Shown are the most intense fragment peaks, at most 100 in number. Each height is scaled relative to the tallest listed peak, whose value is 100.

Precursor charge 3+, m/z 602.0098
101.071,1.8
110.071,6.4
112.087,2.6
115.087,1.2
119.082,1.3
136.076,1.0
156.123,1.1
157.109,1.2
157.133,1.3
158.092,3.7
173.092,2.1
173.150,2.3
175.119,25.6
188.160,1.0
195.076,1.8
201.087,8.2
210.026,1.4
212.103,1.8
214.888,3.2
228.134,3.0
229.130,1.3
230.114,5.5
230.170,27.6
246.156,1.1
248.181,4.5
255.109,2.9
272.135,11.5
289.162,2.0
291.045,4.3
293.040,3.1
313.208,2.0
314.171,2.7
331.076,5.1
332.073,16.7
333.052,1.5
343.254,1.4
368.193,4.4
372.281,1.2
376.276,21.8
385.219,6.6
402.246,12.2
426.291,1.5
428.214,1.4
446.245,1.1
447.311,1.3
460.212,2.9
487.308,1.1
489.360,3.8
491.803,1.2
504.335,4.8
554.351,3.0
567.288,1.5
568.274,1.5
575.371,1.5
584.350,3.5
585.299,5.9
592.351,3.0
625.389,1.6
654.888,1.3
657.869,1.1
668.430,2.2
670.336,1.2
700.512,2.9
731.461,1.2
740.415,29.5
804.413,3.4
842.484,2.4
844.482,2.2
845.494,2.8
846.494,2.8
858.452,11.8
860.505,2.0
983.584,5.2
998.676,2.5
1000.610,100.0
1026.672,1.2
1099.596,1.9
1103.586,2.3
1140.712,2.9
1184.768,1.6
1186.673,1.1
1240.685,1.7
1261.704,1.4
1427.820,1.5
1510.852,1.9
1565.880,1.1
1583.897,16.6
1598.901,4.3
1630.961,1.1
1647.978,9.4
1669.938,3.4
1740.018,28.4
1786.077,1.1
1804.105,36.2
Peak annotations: 101.071 imm. Q, 112.087 imm. R-NH3, 157.109 y1-H2O, 158.092 y1-NH3, 175.119 y1, 229.130 y2-NH3, 230.170 cleaved tag, 246.156 y2, 426.291 b2-CH4SO, 428.214 internal LQAD, 491.803 y7-H2O 2+, 554.351 b3-CH4SO, 625.389 b4-CH4SO, 657.869 y10 2+, 668.430 internal PNK(+229.16)V, 740.415 b5-CH4SO, 804.413 b5, 983.584 y7-NH3, 1000.610 y7, 1186.673 y9, 1427.820 y11
Match: (+229.16)-M(+15.99)LQADPNK(+229.16)VSAR
How sure: 0.99
Calculated monoisotopic mass: 1803.0078 Da | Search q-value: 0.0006 | Protein match: RNA-splicing ligase RtcB homolog (RTCB, Q9Y3I0) | Taxon: Homo sapiens | Neutral mass: 1803.008 Da | Order taken from the database: A4-D5, P6-S10

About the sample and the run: Sample organism: Homo sapiens. The sample: material: esophageal biopsy; multiplexed: Barrett's esophagus, paired adjacent normal and non-Barrett's control biopsies. Proteins were proteolysed with trypsin. Data acquired on Q Exactive HF-X. Processing: isotope clusters collapsed and converted to charge 1; other peaks left as measured.